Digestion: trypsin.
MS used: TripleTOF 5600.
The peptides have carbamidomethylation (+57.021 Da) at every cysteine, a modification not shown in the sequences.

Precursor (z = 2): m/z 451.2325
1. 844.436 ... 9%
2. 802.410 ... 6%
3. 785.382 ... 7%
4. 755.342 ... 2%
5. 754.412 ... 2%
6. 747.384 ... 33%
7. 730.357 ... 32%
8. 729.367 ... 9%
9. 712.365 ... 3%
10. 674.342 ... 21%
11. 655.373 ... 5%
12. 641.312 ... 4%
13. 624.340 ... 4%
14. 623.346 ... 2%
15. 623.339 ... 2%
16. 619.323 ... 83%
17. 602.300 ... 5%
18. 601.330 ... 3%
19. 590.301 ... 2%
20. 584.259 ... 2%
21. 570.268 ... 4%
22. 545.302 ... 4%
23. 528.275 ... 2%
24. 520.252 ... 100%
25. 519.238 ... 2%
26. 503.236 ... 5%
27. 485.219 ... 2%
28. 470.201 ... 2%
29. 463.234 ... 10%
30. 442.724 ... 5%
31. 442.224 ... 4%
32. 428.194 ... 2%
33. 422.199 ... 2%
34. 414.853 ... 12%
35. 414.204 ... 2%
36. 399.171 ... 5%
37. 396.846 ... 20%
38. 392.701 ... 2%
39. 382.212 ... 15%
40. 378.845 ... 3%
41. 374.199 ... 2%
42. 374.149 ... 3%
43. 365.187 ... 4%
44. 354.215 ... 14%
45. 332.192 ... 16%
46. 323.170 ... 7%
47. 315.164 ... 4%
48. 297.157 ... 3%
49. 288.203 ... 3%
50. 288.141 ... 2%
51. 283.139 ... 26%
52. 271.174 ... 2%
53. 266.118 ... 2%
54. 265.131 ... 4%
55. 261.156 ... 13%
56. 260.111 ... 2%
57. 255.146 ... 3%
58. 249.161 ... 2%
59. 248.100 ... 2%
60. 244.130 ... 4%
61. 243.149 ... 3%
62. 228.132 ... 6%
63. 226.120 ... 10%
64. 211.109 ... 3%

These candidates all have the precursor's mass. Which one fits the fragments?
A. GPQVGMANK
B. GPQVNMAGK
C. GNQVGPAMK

Pick A, GPQVGMANK.

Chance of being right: 99%
Explained peaks: y2 = 261.156; y3 = 332.192; y4 = 463.234; y5 = 520.252; y6 = 619.323; y7 = 747.384; y7++ = 374.199; y8 = 844.436; b3 = 283.139; b4 = 382.212; b6 = 570.268; b7 = 641.312; b8 = 755.342; y2-NH3 = 244.130; y3-NH3 = 315.164; y5-NH3 = 503.236; y6-NH3 = 602.300; y7-NH3 = 730.357; y8-NH3++ = 414.204; b3-H2O = 265.131; b3-NH3 = 266.118; b4-NH3 = 365.187; b5-NH3 = 422.199; a3 = 255.146; a4 = 354.215; p-H2O++ = 442.224; p-NH3++ = 442.724; internal PQ = 226.120; internal GMAN = 374.149